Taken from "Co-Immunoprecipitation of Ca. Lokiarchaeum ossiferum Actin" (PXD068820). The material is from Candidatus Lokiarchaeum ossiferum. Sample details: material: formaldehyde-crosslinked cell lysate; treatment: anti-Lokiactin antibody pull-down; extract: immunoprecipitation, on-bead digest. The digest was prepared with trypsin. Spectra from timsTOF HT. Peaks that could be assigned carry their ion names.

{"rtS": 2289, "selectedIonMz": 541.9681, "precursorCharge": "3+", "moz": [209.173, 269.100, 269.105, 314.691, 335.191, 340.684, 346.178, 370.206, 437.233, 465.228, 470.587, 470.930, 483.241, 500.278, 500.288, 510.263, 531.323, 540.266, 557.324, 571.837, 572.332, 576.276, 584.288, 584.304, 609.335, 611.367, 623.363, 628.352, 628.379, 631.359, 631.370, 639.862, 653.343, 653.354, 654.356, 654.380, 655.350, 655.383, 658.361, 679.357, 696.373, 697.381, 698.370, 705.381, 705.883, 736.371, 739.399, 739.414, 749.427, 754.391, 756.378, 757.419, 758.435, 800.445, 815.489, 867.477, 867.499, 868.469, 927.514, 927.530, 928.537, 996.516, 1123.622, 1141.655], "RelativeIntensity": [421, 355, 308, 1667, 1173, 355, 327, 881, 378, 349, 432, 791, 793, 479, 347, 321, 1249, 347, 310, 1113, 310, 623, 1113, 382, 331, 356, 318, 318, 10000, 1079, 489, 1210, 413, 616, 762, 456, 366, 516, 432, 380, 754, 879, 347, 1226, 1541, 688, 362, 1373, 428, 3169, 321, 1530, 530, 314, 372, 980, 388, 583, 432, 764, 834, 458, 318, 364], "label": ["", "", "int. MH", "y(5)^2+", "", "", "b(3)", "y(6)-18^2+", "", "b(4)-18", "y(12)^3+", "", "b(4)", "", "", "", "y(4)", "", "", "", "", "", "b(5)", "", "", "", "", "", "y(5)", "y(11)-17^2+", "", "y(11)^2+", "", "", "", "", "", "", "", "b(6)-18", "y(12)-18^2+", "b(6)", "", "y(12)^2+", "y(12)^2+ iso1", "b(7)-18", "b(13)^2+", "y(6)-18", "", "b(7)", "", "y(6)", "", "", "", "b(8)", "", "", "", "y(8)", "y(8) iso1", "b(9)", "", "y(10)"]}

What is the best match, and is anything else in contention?
TIMHTIGLEPDRLK
Probability correct: 99%